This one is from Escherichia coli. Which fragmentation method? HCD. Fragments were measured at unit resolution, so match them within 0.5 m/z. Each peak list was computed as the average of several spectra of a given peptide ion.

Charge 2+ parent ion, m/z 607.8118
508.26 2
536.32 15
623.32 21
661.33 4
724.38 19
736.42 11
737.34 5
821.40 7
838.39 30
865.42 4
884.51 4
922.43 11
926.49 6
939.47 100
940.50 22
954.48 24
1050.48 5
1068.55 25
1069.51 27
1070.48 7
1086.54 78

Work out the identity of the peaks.
| m/z | ion |
|---|---|
| 536.32 | y5 |
| 623.32 | y6 |
| 661.33 | b6-H2O |
| 724.38 | y7 |
| 736.42 | b7 |
| 737.34 | b7 M+1 |
| 821.40 | y8-NH3 |
| 838.39 | y8 |
| 865.42 | b8-H2O |
| 922.43 | y9-NH3 |
| 926.49 | a9 |
| 939.47 | y9 |
| 940.50 | y9 M+1 |
| 954.48 | b9 |
| 1050.48 | b10-H2O |
| 1068.55 | b10 |
| 1069.51 | y10-NH3 |
| 1070.48 | y10-NH3 M+1 |
| 1086.54 | y10 |

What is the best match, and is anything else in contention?
KFTNTSGFANK (very high, 99%)

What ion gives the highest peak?
The peak at m/z 939.47 is y9: the last 9 residues (TNTSGFANK), charge 1+.